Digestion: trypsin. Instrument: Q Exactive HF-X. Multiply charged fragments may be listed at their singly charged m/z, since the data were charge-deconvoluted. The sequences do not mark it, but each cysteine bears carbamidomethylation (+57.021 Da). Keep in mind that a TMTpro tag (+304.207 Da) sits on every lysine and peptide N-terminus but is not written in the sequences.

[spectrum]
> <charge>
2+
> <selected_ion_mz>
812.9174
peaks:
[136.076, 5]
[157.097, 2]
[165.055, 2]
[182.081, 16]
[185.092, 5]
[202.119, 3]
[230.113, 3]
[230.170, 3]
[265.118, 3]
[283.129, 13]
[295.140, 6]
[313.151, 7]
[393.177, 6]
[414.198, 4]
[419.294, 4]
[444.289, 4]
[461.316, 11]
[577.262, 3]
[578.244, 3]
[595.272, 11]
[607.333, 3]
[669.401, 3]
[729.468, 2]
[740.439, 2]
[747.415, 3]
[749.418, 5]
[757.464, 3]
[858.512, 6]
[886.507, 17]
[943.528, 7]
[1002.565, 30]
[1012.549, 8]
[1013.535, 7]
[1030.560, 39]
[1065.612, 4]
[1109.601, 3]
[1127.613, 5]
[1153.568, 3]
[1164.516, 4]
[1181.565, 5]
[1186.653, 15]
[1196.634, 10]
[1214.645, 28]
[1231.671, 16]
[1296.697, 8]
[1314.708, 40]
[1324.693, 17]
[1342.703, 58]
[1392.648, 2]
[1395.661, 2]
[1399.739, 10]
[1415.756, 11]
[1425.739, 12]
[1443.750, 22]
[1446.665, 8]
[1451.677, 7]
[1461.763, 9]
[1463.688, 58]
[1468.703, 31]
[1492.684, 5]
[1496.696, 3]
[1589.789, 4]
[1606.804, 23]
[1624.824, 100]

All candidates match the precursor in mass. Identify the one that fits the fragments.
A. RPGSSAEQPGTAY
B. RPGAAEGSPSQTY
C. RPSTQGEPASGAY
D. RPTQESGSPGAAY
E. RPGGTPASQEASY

Best fit: B

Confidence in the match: 0.99
Assigned peaks:
y1	182.081
y2	283.129
y5	595.272
y12	1164.516
b1	461.316
b5	757.464
b6	886.507
b7	943.528
b8	1030.560
b9	1127.613
b10	1214.645
b11	1342.703
b12	1443.750
y2-H2O	265.118
y3-H2O	393.177
y5-H2O	577.262
y5-NH3	578.244
b4-NH3	669.401
b5-NH3	740.439
b8-H2O	1012.549
b8-NH3	1013.535
b9-H2O	1109.601
b10-H2O	1196.634
b11-H2O	1324.693
b12-H2O	1425.739
a5	729.468
a6	858.512
a8	1002.565
a10	1186.653
a11	1314.708
a12	1415.756
precursor	1624.824
SP-CO internal	157.097
SP internal	185.092
QT-CO internal	202.119
QT internal	230.113
PSQ-H2O internal	295.140
PSQ internal	313.151
PSQT internal	414.198
immonium Y	136.076